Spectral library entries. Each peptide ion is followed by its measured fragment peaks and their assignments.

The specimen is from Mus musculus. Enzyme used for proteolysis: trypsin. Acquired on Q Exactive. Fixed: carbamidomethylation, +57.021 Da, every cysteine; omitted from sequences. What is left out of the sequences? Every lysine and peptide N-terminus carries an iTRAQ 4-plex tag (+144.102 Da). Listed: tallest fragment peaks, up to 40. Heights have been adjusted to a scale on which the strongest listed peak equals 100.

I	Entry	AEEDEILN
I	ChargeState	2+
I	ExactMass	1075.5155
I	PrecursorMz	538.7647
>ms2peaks
110.071	10.3
133.061	38.9 = y1
136.076	8.2
145.108	23.1 = intact tag
163.118	6.7
175.119	13.8
197.128	4.9
216.146	6.2 = b1
229.118	8.6 = y2-17
230.197	4.0
246.145	9.6 = y2
258.193	7.2
291.215	33.5
310.212	5.9
341.232	3.9
345.189	8.3 = b2
404.298	7.7
454.278	8.6
454.315	5.5
458.273	6.2
474.232	14.4 = b3
501.353	4.7
518.343	5.3
519.346	5.4
525.316	9.6
577.261	5.7
589.259	62.0 = b4
618.414	5.4
624.379	6.3
658.316	3.9
672.390	4.0
690.307	15.0 = a5
717.300	5.0
718.301	100.0 = b5
737.468	3.9
803.388	5.3 = a6
818.502	11.0
831.386	13.3 = b6
931.587	14.0
933.588	17.7
Match probability: 0.99

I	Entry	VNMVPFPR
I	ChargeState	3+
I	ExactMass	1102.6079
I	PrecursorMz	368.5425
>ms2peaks
104.053	23.7 = imm M
110.071	6.0
112.087	3.0 = imm R-17
120.081	13.8 = imm F
136.076	2.5
140.082	12.1
145.109	17.0 = intact tag
154.047	2.4
158.092	12.4 = y1-17
175.119	35.4 = y1
212.139	10.4
213.122	2.5
214.155	2.6
216.182	9.0 = a1
217.133	29.4 = PF-28 internal
230.150	4.1
244.177	18.4 = b1
245.128	12.8 = PF internal
254.161	3.5 = y2-18
255.145	62.3 = y2-17
258.193	3.1
272.171	40.8 = y2
278.231	2.5
291.215	7.3
305.160	2.4
327.078	2.2
330.225	6.0 = a2
356.220	3.3
357.217	3.2
357.260	3.7
358.220	100.0 = b2
360.200	2.7
401.262	6.5
402.213	7.5 = y3-17
413.263	8.0
419.240	12.4 = y3
461.266	22.4 = a3
489.261	18.1 = b3
499.265	2.7 = y4-17
516.292	90.1 = y4
Match probability: 0.99

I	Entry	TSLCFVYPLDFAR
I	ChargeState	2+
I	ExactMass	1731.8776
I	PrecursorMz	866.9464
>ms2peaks
110.071	26.3
120.081	18.8 = imm F
136.076	19.4 = imm Y
145.108	18.6 = intact tag
158.092	7.3 = y1-17
159.091	16.0
175.119	22.2 = y1
179.049	9.7
216.145	29.5
218.160	9.4 = a1
246.156	18.1 = b1
287.220	15.9
291.215	13.7
292.132	8.8
308.106	7.3
315.214	88.6
326.171	9.8 = PLD internal
333.189	8.2 = b2
345.224	12.5
393.224	28.6 = y3
400.304	24.4
418.278	9.9 = a3
428.298	100.0
446.274	10.1 = b3
476.265	6.9
515.294	11.1
547.373	11.4
575.367	25.3
595.285	7.5
605.306	11.7
606.302	9.7 = b4
644.390	7.0
718.390	12.2 = y6
719.348	13.8
724.328	7.0
881.456	10.8 = y7
980.519	8.5 = y8
1127.590	7.3 = y9
1287.616	9.5 = y10
1588.783	7.4
Match probability: 0.99